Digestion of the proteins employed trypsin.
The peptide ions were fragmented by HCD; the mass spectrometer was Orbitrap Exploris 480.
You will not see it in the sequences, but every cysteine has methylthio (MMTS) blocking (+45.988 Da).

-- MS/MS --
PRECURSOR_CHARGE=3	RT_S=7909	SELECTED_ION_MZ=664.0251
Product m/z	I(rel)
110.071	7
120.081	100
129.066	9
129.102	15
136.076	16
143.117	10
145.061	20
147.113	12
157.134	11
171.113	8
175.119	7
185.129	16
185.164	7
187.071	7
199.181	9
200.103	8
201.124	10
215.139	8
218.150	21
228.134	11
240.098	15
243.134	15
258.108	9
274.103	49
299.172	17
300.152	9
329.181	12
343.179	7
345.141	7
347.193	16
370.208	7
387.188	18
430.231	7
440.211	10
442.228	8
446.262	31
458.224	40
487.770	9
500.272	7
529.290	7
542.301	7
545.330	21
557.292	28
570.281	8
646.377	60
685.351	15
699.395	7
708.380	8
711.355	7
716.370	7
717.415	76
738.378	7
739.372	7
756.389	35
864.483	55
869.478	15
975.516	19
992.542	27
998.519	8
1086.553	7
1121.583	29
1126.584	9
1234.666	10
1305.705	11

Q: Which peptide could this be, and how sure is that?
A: SGELAVQALEQFATVVEAK
Probability: 99%
Also possible: none

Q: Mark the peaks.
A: Imm-F (120.081), y1-H2O (129.102), int. AV-CO (143.117), b2 (145.061), y1 (147.113), int. LA-CO (157.134), int. AV (171.113), int. LA (185.129), int. GE (187.071), int. QA (200.103), y2-NH3 (201.124), int. EL-CO (215.139), y2 (218.150), int. VQ (228.134), int. EQ-H2O (240.098), int. EL (243.134), int. EQ (258.108), b3 (274.103), int. AVQ (299.172), y3-H2O (329.181), y3 (347.193), int. AVQA (370.208), b4 (387.188), a5 (430.231), b5-H2O (440.211), int. QALE (442.228), y4 (446.262), b5 (458.224), y9-H2O++ (487.770), y5 (545.330), b6 (557.292), y6 (646.377), b7 (685.351), y13-H2O++ (708.380), y7 (717.415), b8-H2O (738.378), b8 (756.389), y8 (864.483), b9 (869.478), y9-NH3 (975.516), y9 (992.542), b10 (998.519), y10 (1121.583), b11 (1126.584), y11 (1234.666), y12 (1305.705)